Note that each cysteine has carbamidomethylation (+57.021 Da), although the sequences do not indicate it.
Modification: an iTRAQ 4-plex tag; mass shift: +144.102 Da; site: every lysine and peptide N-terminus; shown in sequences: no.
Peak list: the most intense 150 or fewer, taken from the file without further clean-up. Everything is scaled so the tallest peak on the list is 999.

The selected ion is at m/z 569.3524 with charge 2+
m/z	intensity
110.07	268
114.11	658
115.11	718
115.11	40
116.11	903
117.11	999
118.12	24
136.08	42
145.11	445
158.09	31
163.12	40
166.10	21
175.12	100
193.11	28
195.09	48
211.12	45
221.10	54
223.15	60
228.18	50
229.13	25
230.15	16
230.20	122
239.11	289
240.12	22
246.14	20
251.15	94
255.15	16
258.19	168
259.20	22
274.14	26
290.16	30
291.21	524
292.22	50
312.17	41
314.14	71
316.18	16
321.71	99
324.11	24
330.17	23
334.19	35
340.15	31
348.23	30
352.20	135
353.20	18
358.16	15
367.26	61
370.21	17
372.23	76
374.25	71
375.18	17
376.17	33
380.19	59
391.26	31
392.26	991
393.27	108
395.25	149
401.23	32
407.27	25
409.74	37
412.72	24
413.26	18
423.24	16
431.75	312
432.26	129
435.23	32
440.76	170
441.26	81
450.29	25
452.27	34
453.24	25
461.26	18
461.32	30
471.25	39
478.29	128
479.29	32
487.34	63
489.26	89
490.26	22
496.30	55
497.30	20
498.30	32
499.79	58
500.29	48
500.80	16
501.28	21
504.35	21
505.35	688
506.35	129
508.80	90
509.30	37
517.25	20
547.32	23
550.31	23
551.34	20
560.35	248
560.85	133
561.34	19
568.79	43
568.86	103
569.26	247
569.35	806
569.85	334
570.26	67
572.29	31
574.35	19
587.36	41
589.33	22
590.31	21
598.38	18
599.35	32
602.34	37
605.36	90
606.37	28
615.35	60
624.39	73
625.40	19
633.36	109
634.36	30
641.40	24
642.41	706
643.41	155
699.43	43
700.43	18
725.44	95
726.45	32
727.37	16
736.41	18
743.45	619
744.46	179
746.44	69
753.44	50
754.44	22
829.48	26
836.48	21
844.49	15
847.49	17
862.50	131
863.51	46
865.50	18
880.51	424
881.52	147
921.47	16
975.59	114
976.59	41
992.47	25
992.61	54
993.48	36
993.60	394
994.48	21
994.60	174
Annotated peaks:
- imm H, 110.07
- reporter, 114.11
- reporter, 115.11
- reporter, 115.11
- reporter, 116.11
- reporter, 117.11
- reporter isotope, 118.12
- tag ion, 145.11
- internal-HT-CO, 211.12
- internal-HT-H2O, 221.10
- internal-HL-CO, 223.15
- a1, 230.20
- internal-HT, 239.11
- internal-HT isotope, 240.12
- internal-HL, 251.15
- b1, 258.19
- b1 isotope, 259.20
- y1, 291.21
- y1 isotope, 292.22
- y4(2+), 321.71
- internal-THL-H2O, 334.19
- internal-THL, 352.20
- internal-THL isotope, 353.20
- internal-HTH-H2O, 358.16
- a2, 367.26
- y5(2+), 372.23
- y2-H2O, 374.25
- internal-HTH, 376.17
- y2, 392.26
- y2 isotope, 393.27
- b2, 395.25
- y6-H2O(2+), 431.75
- y6-H2O(2+) isotope, 432.26
- y6(2+), 440.76
- y6(2+) isotope, 441.26
- internal-THLT, 453.24
- b3-H2O, 478.29
- b3-H2O isotope, 479.29
- y3-H2O, 487.34
- internal-HTHL, 489.26
- internal-HTHL isotope, 490.26
- b3, 496.30
- b3 isotope, 497.30
- y3, 505.35
- y3 isotope, 506.35
- prec-H2O(2+), 560.35
- prec-H2O(2+) isotope, 560.85
- prec(2+), 569.35
- prec(2+) isotope, 569.85
- a4, 605.36
- a4 isotope, 606.37
- b4-H2O, 615.35
- y4-H2O, 624.39
- y4-H2O isotope, 625.40
- b4, 633.36
- b4 isotope, 634.36
- y4, 642.41
- y4 isotope, 643.41
- y5-H2O, 725.44
- y5-H2O isotope, 726.45
- y5, 743.45
- y5 isotope, 744.46
- b5, 746.44
- b6-H2O, 829.48
- b6, 847.49
- y6-H2O, 862.50
- y6-H2O isotope, 863.51
- y6, 880.51
- y6 isotope, 881.52
Ranking:
1) IHTHLTK (0.99)
Modifications: only the fixed ones | Calculated mass: 1136.6910 Da | Mass error: -0.6 ppm | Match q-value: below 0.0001 | Observed mass: 1136.690 Da | Stretches of unproven order: none

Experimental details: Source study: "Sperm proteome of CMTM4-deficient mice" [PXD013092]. The biological source of the sample is Mus musculus. Conditions of this sample: material: sperm; itraq mix: Cmtm4 knockout and wild type. Digestion enzyme: trypsin. Acquisition instrument: Q Exactive.